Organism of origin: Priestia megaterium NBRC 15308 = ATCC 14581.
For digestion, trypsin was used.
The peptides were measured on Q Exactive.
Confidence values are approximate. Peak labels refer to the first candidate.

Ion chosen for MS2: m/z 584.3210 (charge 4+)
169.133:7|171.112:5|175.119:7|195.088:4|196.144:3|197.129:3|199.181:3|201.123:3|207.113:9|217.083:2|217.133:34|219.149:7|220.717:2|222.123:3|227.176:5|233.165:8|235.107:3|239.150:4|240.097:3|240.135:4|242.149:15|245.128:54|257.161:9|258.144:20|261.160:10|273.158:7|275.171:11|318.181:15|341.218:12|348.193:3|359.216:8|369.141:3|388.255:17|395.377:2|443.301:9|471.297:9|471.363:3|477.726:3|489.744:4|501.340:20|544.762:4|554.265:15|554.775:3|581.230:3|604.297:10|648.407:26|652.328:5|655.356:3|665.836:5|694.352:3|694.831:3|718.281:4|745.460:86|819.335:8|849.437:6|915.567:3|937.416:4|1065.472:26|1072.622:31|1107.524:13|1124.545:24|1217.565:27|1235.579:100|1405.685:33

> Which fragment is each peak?
y2+ +QK = 275.171, y3+ +L = 388.255, y4+ +I = 501.340, y5+ +F = 648.407, y6+ +P = 745.460, b2+ +GI = 171.112, b3+ +F = 318.181, b6+ +VTH = 655.356, b8+ +GH = 849.437, b9++ +E = 489.744, b10+ +E = 1107.524, b10++ = 554.265, b11+ +Q = 1235.579, b13+ +IG = 1405.685, y2-H2O+ = 257.161, y2-NH3+ = 258.144, b11-H2O+ = 1217.565, b12-H2O++ = 665.836, b13-NH3++ = 694.831, int(HG) = 195.088, int(IL-CO) = 199.181, int(VT) = 201.123, int(PF-CO) = 217.133, int(IL) = 227.176, int(IF-CO) = 233.165, int(QI) = 242.149, int(PF) = 245.128, int(IF) = 261.160, int(FVT) = 348.193, int(IPFI) = 471.297

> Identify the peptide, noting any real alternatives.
{"GIFVTHGHEEQIGAIPFILQK": "99%"}

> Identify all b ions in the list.
b2, b3, b6, b8, b9, b10, b11 and b13.

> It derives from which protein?
Ribonuclease J (rnjB, A0A0B6APE1), residues 69 to 89.

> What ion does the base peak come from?
The ion at m/z 1235.579 is b11+, corresponding to the first 11 residues (GIFVTHGHEEQ), charge 1+.